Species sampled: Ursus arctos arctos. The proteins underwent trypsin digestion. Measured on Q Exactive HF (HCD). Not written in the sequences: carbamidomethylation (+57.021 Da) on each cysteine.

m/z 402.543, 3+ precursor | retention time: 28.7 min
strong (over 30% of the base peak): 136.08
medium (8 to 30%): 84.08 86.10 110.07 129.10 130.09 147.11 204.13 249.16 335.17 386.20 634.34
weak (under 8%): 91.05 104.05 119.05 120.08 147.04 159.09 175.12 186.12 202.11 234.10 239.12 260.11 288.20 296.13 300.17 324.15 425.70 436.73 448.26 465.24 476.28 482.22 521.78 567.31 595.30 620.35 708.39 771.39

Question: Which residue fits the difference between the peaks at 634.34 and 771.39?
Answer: Observed 137.05, residue mass 137.06, matched to histidine (H).

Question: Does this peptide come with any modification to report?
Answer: Negative.

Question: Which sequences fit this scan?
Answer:
1. YLGTHWLMGK (confidence 0.99)

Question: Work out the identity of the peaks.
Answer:
imm(Y) 136.08
imm(L/I) 86.10
a2 249.16
imm(K-NH3) 84.08
y2 204.13
y1-H2O 129.10
imm(H) 110.07
y6++ 386.20
y3 335.17
y5 634.34
y1 147.11
y1-NH3 130.09
y8++ 465.24
y4 448.26
int(GTH) 296.13
int(GTHW) 482.22
y2-H2O 186.12
imm(W) 159.09
int(HW) 324.15
y6 771.39
int(WL) 300.17
imm(M) 104.05
y7++ 436.73
y9++ 521.78
int(TH) 239.12